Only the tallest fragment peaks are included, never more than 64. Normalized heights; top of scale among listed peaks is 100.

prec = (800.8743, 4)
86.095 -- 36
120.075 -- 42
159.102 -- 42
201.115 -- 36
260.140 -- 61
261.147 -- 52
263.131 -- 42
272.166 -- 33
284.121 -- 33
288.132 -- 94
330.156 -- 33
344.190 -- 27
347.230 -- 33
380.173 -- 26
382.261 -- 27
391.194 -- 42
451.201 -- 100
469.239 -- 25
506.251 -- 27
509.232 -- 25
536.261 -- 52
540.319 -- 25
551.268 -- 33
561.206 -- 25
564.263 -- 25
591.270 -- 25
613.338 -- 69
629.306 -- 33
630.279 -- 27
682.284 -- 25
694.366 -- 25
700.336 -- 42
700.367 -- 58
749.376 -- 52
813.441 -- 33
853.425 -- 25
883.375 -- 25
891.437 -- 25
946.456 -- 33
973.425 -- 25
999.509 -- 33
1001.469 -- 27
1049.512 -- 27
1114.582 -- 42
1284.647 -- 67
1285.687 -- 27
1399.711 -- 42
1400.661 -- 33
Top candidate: TWYVQATC[Carbamidomethyl]ATQGTGLYDGLDWLSHELSK (good, 90%)
Precursor error: -7.5 ppm | Explained intensity: 41% | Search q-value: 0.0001 | Protein: ADP-ribosylation factor 5 (ARF5, P84085) | Taxon: Homo sapiens | Order not fixed by the main ion series: T1-W2, V4-A6, T7-Y16, G18-D20, H24-E25, L26-K28
Marked peaks:
m/z 347.230: y3
m/z 613.338: y5
m/z 700.367: y6
m/z 813.441: y7
m/z 999.509: y8
m/z 1284.647: y11
m/z 1399.711: y12
m/z 700.336: y12++
m/z 288.132: b2
m/z 451.201: b3
m/z 749.376: b6
m/z 1001.469: y18-NH3++
m/z 260.140: a2
m/z 86.095: imm. L/I

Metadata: Organism(s): Homo sapiens. Experimental condition: strain: 585A1 induced pluripotent stem cell line; material: cells. Proteolysis was carried out with trypsin. The instrument used was TripleTOF 5600.